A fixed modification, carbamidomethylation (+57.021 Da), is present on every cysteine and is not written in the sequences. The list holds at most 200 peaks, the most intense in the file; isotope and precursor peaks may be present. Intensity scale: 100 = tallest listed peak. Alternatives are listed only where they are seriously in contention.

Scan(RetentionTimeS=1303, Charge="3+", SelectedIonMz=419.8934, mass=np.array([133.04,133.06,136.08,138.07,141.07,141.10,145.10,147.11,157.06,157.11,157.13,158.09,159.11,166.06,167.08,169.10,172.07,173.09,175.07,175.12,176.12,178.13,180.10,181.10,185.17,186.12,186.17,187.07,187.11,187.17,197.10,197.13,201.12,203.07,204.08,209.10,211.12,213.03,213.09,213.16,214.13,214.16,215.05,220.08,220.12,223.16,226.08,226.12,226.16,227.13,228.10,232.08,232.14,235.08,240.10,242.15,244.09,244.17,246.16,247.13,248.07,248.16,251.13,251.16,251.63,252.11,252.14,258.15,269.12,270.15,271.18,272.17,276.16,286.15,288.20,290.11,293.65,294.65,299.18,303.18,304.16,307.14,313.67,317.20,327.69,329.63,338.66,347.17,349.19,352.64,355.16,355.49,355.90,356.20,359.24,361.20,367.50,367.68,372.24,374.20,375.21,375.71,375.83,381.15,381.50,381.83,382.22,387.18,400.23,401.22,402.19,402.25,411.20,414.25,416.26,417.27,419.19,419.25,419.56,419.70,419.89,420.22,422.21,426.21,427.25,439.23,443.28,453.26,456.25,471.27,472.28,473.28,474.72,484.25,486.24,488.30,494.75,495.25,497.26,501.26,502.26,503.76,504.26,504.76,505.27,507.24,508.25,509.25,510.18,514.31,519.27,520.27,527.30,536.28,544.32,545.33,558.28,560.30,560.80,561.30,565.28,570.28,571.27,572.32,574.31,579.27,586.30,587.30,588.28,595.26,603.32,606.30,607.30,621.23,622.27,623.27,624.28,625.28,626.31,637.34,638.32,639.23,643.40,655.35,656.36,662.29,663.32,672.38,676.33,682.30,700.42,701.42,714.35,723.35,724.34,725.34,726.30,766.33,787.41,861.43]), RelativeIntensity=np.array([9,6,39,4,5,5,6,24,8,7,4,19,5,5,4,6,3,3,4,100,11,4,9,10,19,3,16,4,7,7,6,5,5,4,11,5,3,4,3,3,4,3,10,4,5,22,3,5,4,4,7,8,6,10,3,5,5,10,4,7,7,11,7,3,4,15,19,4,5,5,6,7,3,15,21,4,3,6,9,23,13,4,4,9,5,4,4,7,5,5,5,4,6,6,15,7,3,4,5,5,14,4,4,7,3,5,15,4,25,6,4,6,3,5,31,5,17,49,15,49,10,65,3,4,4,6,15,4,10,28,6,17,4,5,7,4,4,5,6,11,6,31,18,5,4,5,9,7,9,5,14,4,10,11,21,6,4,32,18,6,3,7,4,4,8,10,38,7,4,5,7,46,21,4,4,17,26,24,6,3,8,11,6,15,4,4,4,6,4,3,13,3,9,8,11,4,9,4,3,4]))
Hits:
* RAATADQQLQR (99%)
Modifications: none
Molecular formula: C50H88N20O18
Error: -0.1 ppm
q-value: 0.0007
Precursor neutral mass: 1256.658 Da
Explained peaks: 175.12 is y1 | 303.18 is y2 | 416.26 is y3 | 544.32 is y4 | 672.38 is y5 | 787.41 is y6 | 299.18 is b3 | 400.23 is b4 | 471.27 is b5 | 586.30 is b6 | 293.65 is b6++ | 714.35 is b7 | 157.11 is y1-H2O | 158.09 is y1-NH3 | 286.15 is y2-NH3 | 527.30 is y4-NH3 | 655.35 is y5-NH3 | 211.12 is b2-NH3 | 382.22 is b4-H2O | 453.26 is b5-H2O | 227.13 is b5-H2O++ | 372.24 is a4 | 443.28 is a5 | 176.12 is y1 isotope | 417.27 is y3 isotope | 472.28 is b5 isotope | 545.33 is y4 isotope | 587.30 is b6 isotope | 656.36 is y5-NH3 isotope

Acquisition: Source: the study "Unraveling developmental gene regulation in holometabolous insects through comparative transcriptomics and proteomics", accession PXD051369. Sample source (organism): Bombyx mori. Recorded for this sample: material: whole animal; time: pupa, day 3 post-pupation; stage: pupa. The peptides come from proteins digested with trypsin. The instrument in this experiment was Orbitrap Exploris 480; ions were fragmented by HCD.